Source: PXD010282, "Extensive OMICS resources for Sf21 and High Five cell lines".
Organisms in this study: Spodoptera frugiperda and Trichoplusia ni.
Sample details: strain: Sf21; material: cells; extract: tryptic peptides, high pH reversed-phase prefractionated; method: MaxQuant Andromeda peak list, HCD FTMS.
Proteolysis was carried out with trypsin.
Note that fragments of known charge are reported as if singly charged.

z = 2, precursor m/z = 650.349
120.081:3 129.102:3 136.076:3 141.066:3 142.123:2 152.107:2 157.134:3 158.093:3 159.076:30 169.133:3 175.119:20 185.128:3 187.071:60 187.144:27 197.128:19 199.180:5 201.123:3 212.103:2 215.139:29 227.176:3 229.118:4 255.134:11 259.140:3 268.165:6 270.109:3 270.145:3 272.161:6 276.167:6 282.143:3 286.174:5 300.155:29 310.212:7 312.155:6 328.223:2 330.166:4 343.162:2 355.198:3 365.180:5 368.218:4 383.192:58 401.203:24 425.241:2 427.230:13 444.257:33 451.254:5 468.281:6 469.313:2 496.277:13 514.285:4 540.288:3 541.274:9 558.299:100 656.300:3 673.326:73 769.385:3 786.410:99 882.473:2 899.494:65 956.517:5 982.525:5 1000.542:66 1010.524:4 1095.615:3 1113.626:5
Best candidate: DALTLLDNPATR, probability 99%
Mods: none | Elemental formula: C55H94N16O20 | Monoisotopic mass: 1298.6830 Da | Bonds covered: 9 of 11 | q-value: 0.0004 | Neutral mass: 1298.683 Da | Residues whose order the peaks leave open: D1-A2, P9-A10
Annotation:
120.081 3 ?
129.102 3 ?
136.076 3 ?
141.066 3 ?
142.123 2 ?
152.107 2 ?
157.134 3 int AL-CO
158.093 3 y1-NH3
159.076 30 a2
169.133 3 ?
175.119 20 y1
185.128 3 int AL
187.071 60 b2
187.144 27 int LT-CO
197.128 19 int LT-H2O
199.180 5 int LL-CO
201.123 3 int LD-CO
212.103 2 int NP
215.139 29 int LT
227.176 3 int LL
229.118 4 int LD
255.134 11 ?
259.140 3 y2-NH3
268.165 6 int ALT-H2O
270.109 3 ?
270.145 3 int PAT
272.161 6 a3
276.167 6 y2
282.143 3 b3-H2O
286.174 5 int ALT
300.155 29 b3
310.212 7 int LTL-H2O
312.155 6 ?
328.223 2 int LTL
330.166 4 ?
343.162 2 int LDN
355.198 3 ?
365.180 5 ?
368.218 4 ?
383.192 58 b4-H2O
401.203 24 b4
425.241 2 ?
427.230 13 y4-NH3
444.257 33 y4
451.254 5 ?
468.281 6 ?
469.313 2 ?
496.277 13 b5-H2O
514.285 4 b5
540.288 3 y5-H2O
541.274 9 y5-NH3
558.299 100 y5
656.300 3 y6-NH3
673.326 73 y6
769.385 3 y7-NH3
786.410 99 y7
882.473 2 y8-NH3
899.494 65 y8
956.517 5 ?
982.525 5 y9-H2O
1000.542 66 y9
1010.524 4 ?
1095.615 3 y10-H2O
1113.626 5 y10